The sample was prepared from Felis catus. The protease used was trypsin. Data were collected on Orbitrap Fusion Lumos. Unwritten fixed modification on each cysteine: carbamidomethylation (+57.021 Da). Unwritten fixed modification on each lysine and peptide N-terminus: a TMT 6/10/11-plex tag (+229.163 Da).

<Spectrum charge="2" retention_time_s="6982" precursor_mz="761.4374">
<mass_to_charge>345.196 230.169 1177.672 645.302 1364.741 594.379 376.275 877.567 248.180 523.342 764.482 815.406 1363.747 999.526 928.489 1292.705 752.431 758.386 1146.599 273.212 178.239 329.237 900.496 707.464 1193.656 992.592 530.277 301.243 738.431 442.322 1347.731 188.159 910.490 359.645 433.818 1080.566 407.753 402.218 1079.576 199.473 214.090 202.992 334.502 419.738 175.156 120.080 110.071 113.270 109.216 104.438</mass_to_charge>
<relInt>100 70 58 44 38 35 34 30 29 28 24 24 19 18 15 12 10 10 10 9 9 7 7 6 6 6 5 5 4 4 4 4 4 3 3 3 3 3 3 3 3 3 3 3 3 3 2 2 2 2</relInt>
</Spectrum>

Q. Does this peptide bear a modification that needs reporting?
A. Yes. Modification entry: deamidation on N1.

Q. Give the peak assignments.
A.
y1 376.28
y2 523.34
y3 594.38
y4 707.46
y5 764.48
y6 877.57
y7 992.59
y9 1177.67
b1 345.20
b2 402.22
b3 530.28
b4 645.30
b5 758.39
b6 815.41
b7 928.49
b8 999.53
b9 1146.60
a7 900.50
prec-H2O²⁺ 752.43
imm F 120.08
intact tag 230.17

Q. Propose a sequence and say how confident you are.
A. N[Deamidated]GQDLGIAFK
Certainty: 99%

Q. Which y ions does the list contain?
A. y1, y2, y3, y4, y5, y6, y7 and y9.

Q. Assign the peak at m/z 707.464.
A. m/z 707.464 is due to y4, that is, the last 4 residues (IAFK), charge 1+.

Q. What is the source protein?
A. Uncharacterized protein (HNRNPU, A0ABI7WM29), residues 424 to 433.

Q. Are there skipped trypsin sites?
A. Zero missed sites.